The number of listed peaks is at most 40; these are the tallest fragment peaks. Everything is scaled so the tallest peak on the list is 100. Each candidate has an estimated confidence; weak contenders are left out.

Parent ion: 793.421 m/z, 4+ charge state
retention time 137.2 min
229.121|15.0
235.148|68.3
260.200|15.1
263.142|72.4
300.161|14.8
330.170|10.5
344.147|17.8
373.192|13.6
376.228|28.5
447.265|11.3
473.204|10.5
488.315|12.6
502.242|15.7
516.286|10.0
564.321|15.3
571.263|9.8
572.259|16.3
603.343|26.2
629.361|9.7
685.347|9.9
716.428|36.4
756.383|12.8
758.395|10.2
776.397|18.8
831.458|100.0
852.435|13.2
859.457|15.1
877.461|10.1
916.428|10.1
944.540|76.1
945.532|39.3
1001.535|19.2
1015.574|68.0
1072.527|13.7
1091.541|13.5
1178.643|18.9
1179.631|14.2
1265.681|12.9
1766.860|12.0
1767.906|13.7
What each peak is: y2 +IK = 260.200; y4 +EV = 488.315; y5 +D = 603.343; y6 +L = 716.428; y7 +D = 831.458; y8 +L = 944.540; y9 +A = 1015.574; y10 +Y = 1178.643; y11 +S = 1265.681; b2 +VY = 263.142; b3 +L = 376.228; b4 +A = 447.265; b5-18 = 516.286; b8-18 = 859.457; a2 = 235.148; int LD = 229.121; int ALD = 300.161; int SLE = 330.170; int DLD = 344.147; int PFQ = 373.192
Likeliest peptide: VYLASLETLDNGKPFQESYALDLDEVIK
Chance of being right: 0.99
Mods: none | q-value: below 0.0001 | Precursor neutral mass: 3169.655 Da

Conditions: This one is from Homo sapiens. Protease for the digest: trypsin. Peptides were fragmented with HCD and the spectra were recorded on Q Exactive.